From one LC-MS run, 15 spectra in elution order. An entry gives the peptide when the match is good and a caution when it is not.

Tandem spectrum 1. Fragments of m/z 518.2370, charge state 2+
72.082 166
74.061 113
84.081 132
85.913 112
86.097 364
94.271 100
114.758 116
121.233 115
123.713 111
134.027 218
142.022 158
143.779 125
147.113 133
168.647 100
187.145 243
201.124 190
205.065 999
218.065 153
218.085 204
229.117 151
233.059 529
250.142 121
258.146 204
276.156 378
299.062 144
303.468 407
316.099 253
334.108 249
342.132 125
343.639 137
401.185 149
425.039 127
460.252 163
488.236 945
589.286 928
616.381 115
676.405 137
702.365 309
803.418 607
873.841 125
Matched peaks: 74.061 [imm(T)], 84.081 [imm(K-NH3)], 86.097 [imm(L/I)], 134.027 [a1], 147.113 [y1], 205.065 [a2], 233.059 [b2], 258.146 [y2-H2O], 276.156 [y2], 316.099 [b3-H2O], 334.108 [b3], 342.132 [int PDE], 488.236 [y4], 589.286 [y5], 702.365 [y6], 803.418 [y7]
First choice: C[+58.0055]ATITPDEK
Posterior probability: 0.90

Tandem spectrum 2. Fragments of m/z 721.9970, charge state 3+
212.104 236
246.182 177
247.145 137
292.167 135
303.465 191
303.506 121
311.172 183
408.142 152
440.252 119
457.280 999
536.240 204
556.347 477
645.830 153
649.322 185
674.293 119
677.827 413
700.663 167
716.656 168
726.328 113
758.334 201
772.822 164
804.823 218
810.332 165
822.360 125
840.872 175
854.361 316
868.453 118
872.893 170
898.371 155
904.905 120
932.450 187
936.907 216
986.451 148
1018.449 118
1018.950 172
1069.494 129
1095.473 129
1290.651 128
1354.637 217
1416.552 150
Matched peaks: 212.104 [int PN], 246.182 [y2], 292.167 [b2], 311.172 [int VPN], 408.142 [int YED], 440.252 [y4-NH3], 457.280 [y4], 536.240 [b4], 556.347 [y5], 645.830 [y12-CH4SO^2], 649.322 [b5], 677.827 [y12^2], 700.663 [precursor-CH4SO^3], 758.334 [y13^2], 804.823 [b13^2], 810.332 [b6], 854.361 [b14^2], 868.453 [y8-CH4SO], 932.450 [y8], 936.907 [y16^2], 986.451 [y17-CH4SO^2], 1018.449 [y17^2], 1018.950 [y17^2 iso1], 1095.473 [b9], 1290.651 [y12-CH4SO], 1354.637 [y12]
First choice: KYEDIC[+58.0055]PSTHNM[+15.9949]DVPNVK
Posterior probability: 0.90

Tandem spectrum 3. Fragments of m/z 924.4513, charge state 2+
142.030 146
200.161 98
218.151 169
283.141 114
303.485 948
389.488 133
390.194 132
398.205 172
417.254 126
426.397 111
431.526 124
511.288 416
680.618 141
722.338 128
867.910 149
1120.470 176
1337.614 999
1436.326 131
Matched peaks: 218.151 [y2], 390.194 [y4], 398.205 [int PDGK], 511.288 [b5], 722.338 [y7], 867.910 [y16^2], 1337.614 [y12]
First choice: IPDGKPENQFAFNGDAK
Posterior probability: 0.90
Intensity explained: 49% | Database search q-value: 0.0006

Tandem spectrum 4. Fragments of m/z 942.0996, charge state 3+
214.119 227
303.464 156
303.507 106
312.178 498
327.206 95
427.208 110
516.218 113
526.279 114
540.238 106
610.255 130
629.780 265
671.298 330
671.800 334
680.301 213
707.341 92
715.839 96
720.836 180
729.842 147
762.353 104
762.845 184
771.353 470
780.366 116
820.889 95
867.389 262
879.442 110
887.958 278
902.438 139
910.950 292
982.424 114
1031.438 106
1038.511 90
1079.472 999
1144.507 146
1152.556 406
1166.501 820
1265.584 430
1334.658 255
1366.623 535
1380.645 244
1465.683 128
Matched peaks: 516.218 [b9^2], 540.238 [y11^2], 610.255 [y6], 629.780 [b11^2], 671.298 [b12-H2O^2], 671.800 [b12-NH3^2], 680.301 [b12^2], 720.836 [b13-H2O^2], 729.842 [b13^2], 771.353 [b14-H2O^2], 780.366 [b14^2], 820.889 [b15-H2O^2], 867.389 [y9], 982.424 [y10], 1031.438 [b9], 1079.472 [y11], 1144.507 [b10], 1152.556 [y23-H2O^2], 1166.501 [y12], 1265.584 [y13], 1366.623 [y14], 1465.683 [y15]
First choice: NNHHGHNGYLNTVTVSPDGSLC[+58.0055]TSGGK
Posterior probability: 0.90

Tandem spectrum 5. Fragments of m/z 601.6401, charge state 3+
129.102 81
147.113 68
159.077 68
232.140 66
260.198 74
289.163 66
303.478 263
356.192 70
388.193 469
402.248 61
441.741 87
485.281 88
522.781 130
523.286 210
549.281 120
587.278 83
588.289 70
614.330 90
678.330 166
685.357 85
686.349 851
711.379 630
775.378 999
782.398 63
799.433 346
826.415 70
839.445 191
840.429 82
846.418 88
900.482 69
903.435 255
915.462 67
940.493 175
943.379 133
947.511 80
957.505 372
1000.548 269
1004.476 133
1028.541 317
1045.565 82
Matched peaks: 159.077 [int TG], 232.140 [y2], 289.163 [y3], 356.192 [y7-CH4SO^2], 388.193 [y7^2], 402.248 [y4], 441.741 [b8-H2O^2], 549.281 [y5], 614.330 [y6-CH4SO], 678.330 [y6], 686.349 [b6], 711.379 [y7-CH4SO], 775.378 [y7], 782.398 [b7-NH3], 799.433 [b7], 839.445 [y9-CH4SO], 846.418 [y8], 900.482 [b8], 903.435 [y9], 940.493 [y10-CH4SO], 957.505 [b9], 1000.548 [a10], 1004.476 [y10], 1028.541 [b10]
First choice: VRDVSEITGAPEM[Oxidation]LGGR
Posterior probability: 0.99
Intensity explained: 78% | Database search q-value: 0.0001

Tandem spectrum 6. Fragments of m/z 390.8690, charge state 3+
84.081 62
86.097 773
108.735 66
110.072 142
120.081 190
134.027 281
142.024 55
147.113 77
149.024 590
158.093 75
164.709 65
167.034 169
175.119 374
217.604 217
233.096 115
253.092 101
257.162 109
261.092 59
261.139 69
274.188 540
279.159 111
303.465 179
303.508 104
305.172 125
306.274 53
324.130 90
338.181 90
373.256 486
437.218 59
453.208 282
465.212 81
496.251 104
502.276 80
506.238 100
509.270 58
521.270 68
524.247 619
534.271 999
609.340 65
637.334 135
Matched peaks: 86.097 [imm(L/I)], 110.072 [imm(H)], 158.093 [y1-NH3], 175.119 [y1], 233.096 [int C[+58.0055]V-CO], 253.092 [int HD], 257.162 [y2-NH3], 261.092 [int C[+58.0055]V], 274.188 [y2], 324.130 [int HDA], 338.181 [b3], 373.256 [y3], 437.218 [int IHDA], 453.208 [b4], 496.251 [a5], 506.238 [b5-H2O], 524.247 [b5], 534.271 [y4], 609.340 [a6], 637.334 [b6]
First choice: SIHDAIC[+58.0055]VVR
Posterior probability: 0.45
Also possible: SLHDALC[+58.0055]VVR (prob. 0.45)

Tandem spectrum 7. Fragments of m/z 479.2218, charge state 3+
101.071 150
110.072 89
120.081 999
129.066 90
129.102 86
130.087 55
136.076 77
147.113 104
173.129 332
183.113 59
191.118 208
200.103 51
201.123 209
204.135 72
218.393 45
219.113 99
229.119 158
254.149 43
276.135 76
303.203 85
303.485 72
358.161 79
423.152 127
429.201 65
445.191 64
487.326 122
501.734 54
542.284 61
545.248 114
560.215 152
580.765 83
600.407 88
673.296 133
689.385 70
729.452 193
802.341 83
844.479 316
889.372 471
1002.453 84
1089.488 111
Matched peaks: 101.071 [a2], 110.072 [imm(H)], 120.081 [imm(F)], 129.066 [b2], 129.102 [y1-H2O], 130.087 [y1-NH3], 147.113 [y1], 173.129 [int SL-CO], 183.113 [int SL-H2O], 191.118 [int AF-CO], 201.123 [int SL], 219.113 [int AF], 276.135 [b3], 423.152 [y3], 445.191 [y7^2], 501.734 [y8^2], 545.248 [y9^2], 560.215 [y4], 580.765 [y10^2], 673.296 [y5], 802.341 [y6], 889.372 [y7], 1002.453 [y8], 1089.488 [y9]
First choice: GAFASLSELHC[+58.0055]DK
Posterior probability: 0.90

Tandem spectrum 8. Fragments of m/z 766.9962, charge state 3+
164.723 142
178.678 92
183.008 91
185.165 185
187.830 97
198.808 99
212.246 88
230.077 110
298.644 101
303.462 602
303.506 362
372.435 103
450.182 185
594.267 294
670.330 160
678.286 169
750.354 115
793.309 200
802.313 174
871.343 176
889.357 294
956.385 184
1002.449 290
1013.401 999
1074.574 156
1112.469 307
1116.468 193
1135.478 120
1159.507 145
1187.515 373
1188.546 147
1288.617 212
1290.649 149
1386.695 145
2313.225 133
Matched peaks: 450.182 [y4], 594.267 [b10^2], 678.286 [y6], 793.309 [y7], 802.313 [b6], 871.343 [b7-H2O], 889.357 [b7], 956.385 [y8], 1002.449 [b8], 1013.401 [y9], 1112.469 [y10], 1116.468 [b9], 1187.515 [b10]
First choice: REEEEESLNAVGYDDIGGC[+58.0055]R
Posterior probability: 0.90

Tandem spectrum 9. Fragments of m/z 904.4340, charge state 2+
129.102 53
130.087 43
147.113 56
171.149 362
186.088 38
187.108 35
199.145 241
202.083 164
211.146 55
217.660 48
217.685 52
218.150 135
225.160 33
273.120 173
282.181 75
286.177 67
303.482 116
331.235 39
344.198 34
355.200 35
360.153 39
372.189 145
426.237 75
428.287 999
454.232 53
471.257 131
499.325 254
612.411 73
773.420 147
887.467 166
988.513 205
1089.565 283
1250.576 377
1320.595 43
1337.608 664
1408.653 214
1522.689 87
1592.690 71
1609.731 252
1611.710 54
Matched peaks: 129.102 [y1-H2O], 130.087 [y1-NH3], 147.113 [y1], 171.149 [a2], 186.088 [int NA], 187.108 [int VS], 199.145 [b2], 202.083 [int SN], 211.146 [int PL], 218.150 [y2], 273.120 [int SNA], 282.181 [int LAP], 286.177 [b3], 331.235 [y3], 360.153 [int SNAS], 372.189 [int VSNA], 428.287 [y4], 454.232 [b5-NH3], 471.257 [b5], 499.325 [y5], 612.411 [y6], 773.420 [y7], 887.467 [y8], 988.513 [y9], 1089.565 [y10], 1250.576 [y11], 1320.595 [y12-NH3], 1337.608 [y12], 1408.653 [y13], 1522.689 [y14], 1592.690 [y15-NH3], 1609.731 [y15]
First choice: VVSNASC[+58.0055]TTNC[+58.0055]LAPLAK
Posterior probability: 0.90

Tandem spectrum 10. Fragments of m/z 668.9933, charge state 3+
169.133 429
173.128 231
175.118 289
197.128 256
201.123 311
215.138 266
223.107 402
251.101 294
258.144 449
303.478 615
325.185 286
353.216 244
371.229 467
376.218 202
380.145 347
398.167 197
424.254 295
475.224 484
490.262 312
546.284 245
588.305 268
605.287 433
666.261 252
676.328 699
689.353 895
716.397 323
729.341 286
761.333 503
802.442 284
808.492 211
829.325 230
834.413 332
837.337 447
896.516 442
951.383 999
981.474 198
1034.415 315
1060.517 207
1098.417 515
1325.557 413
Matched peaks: 169.133 [int PV-CO], 173.128 [a2], 197.128 [int PV], 201.123 [b2], 258.144 [y3-NH3], 325.185 [int PVGA], 353.216 [b4-H2O], 371.229 [b4], 376.218 [y4], 424.254 [int PVGAV], 490.262 [y5], 605.287 [y6], 676.328 [y7], 729.341 [y15-CH4SO^2], 761.333 [y15^2], 808.492 [b9], 837.337 [y8], 951.383 [y9], 1034.415 [y10-CH4SO], 1098.417 [y10], 1325.557 [y13]
First choice: ISLGLPVGAVM[+15.9949]NC[+58.0055]ADNTGAK
Posterior probability: 0.90

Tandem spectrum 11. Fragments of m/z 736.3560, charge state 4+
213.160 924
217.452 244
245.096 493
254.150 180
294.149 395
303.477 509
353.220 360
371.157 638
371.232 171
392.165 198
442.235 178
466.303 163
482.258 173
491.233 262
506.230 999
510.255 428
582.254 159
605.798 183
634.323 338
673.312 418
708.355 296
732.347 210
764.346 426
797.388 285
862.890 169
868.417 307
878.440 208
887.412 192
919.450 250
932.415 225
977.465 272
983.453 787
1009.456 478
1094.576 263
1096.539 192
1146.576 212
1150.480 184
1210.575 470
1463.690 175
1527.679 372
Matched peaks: 213.160 [b2], 245.096 [int PM[+15.9949]], 294.149 [y2], 371.157 [int PSAD], 392.165 [int PM[+15.9949]F], 466.303 [b5-H2O], 491.233 [int PM[+15.9949]FV], 506.230 [y4], 605.798 [y10^2], 634.323 [y5], 673.312 [y17^3], 732.347 [y13-CH4SO^2], 764.346 [y13^2], 797.388 [y6], 868.417 [y7], 887.412 [y15^2], 919.450 [y8-CH4SO], 977.465 [y17-CH4SO^2], 983.453 [y8], 1009.456 [y17^2], 1096.539 [y9], 1146.576 [y10-CH4SO], 1210.575 [y10], 1463.690 [y13-CH4SO], 1527.679 [y13]
First choice: VIISAPSADAPM[+15.9949]FVC[+58.0055]GVNLDAYKPDM[+15.9949]K
Posterior probability: 0.90

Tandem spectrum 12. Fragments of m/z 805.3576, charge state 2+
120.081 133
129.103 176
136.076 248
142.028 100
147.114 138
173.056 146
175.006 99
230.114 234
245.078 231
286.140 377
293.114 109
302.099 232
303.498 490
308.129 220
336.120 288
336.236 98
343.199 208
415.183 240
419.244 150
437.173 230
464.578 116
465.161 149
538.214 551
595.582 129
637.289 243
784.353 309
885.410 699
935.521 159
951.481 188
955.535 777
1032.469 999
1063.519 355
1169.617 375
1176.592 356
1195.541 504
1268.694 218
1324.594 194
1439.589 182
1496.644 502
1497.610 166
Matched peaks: 120.081 [imm(F)], 129.103 [y1-H2O], 136.076 [imm(Y)], 147.114 [y1], 173.056 [int GD], 245.078 [int DE], 286.140 [b3], 293.114 [int EY], 302.099 [int GDE], 308.129 [y2], 415.183 [b4], 437.173 [y3], 465.161 [int GDEY], 538.214 [y4], 637.289 [y5], 784.353 [y6], 885.410 [y7], 1032.469 [y8], 1195.541 [y9], 1324.594 [y10], 1439.589 [y11], 1496.644 [y12]
First choice: IGDEYFTFVTEC[+58.0055]K
Posterior probability: 0.90
Apparently also in the isolation window: TGAIVDVPVGDELLGR (2+), giving 230.114 [b3], 343.199 [b4], 1169.617 [y11], 1268.694 [y12]

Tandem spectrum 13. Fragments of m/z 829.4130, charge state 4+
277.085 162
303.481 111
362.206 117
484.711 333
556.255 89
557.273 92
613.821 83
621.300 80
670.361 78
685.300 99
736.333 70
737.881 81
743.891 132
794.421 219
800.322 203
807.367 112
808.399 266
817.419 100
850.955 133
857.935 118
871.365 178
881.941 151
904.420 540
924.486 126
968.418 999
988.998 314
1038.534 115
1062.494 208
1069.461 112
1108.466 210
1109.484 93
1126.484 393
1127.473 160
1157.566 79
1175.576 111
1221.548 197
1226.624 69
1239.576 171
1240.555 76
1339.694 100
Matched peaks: 277.085 [int M[Oxidation]E], 362.206 [b3], 484.711 [y8^2], 556.255 [y4], 621.300 [y5-CH4SO], 685.300 [y5], 737.881 [b13^2], 794.421 [b14^2], 800.322 [y6], 807.367 [y7-CH4SO], 850.955 [b15^2], 871.365 [y7], 904.420 [y8-CH4SO], 924.486 [b16^2], 968.418 [y8], 988.998 [b17^2], 1038.534 [b18^2], 1062.494 [y10-CH4SO], 1069.461 [y9], 1108.466 [y10-H2O], 1126.484 [y10], 1175.576 [y11-CH4SO], 1221.548 [y11-H2O], 1239.576 [y11]
First choice: TLFPGTDHIHQLNLIM[Oxidation]EVLGTPADEFM[Oxidation]SR
Posterior probability: 0.99
Intensity explained: 75% | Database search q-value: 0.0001

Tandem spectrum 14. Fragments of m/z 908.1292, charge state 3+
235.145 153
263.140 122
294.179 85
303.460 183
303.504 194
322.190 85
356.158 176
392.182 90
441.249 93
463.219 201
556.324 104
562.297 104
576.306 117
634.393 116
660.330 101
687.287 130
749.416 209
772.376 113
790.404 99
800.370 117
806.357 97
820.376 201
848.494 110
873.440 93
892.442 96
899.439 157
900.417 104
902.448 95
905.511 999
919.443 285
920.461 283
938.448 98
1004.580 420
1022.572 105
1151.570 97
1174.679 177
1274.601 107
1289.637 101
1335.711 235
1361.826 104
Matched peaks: 235.145 [a2], 263.140 [b2], 356.158 [int PSGN], 392.182 [b3], 463.219 [b4], 576.306 [b5], 634.393 [y5], 749.416 [y6], 820.376 [b7], 848.494 [y7], 902.448 [precursor-NH3^3], 905.511 [y8], 919.443 [b8], 1004.580 [y9], 1174.679 [y11], 1274.601 [b12], 1335.711 [y12]
First choice: YVEAIEDVPSGNIC[+58.0055]GLVGVDQFLVK
Posterior probability: 0.90

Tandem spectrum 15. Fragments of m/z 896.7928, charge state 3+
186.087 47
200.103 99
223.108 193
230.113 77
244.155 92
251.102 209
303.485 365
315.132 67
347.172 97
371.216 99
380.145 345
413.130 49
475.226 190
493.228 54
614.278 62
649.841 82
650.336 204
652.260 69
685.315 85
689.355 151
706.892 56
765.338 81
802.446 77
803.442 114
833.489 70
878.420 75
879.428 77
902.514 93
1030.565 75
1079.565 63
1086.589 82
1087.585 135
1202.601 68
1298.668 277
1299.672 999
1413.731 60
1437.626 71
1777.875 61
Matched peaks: 315.132 [b3], 614.278 [b6], 652.260 [y5], 685.315 [b7], 765.338 [y6], 878.420 [y7], 879.428 [y7 iso1], 1777.875 [y16]
First choice: [Acetyl]-SGQADIALIGLAVM[Oxidation]GQNLILNM[Oxidation]DEK
Posterior probability: 0.90
Intensity explained: 11% | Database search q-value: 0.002

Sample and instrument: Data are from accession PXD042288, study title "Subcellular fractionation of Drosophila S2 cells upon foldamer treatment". The sample originates from Drosophila melanogaster. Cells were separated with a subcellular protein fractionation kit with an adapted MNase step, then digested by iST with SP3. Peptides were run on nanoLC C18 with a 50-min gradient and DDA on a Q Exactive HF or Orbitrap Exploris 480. The sample: material: cultured cells; medium: Schneider's Drosophila medium; time: 48 h. Proteolysis: trypsin. Instrument: Q Exactive HF (fragmentation by HCD).